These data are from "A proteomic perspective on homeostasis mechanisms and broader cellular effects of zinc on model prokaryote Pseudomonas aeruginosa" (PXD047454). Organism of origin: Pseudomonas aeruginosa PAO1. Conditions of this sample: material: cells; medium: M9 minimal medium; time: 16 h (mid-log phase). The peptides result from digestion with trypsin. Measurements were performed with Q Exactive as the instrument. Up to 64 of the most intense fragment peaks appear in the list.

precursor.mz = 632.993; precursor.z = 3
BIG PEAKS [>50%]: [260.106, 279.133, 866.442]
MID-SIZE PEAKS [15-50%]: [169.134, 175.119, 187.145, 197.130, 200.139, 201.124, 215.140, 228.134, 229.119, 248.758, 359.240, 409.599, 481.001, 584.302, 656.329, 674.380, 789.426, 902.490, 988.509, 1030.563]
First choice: MQVNISGHQLDVTDALR (prob. 99%)
Mods: none; Molecular formula: C79H133N25O27S; Calculated monoisotopic mass: 1895.9523 Da; Intensity explained: 58%; Protein match: Ribosome hibernation promoting factor (PA4463, Q9HVV5); Observed mass: 1895.957 Da; Order not fixed by the main ion series: M1-Q2, V3-I5, S6-G7, V12-D14, A15-L16
Ions assigned:
- y1, 175.119
- internal-QV-CO, 200.139
- internal-IS, 201.124
- internal-QV, 228.134
- internal-LD, 229.119
- b2, 260.106
- y3, 359.240
- y10(2+), 584.302
- y12(2+), 656.329
- y6, 674.380
- y7, 789.426
- y8, 902.490
- y9, 1030.563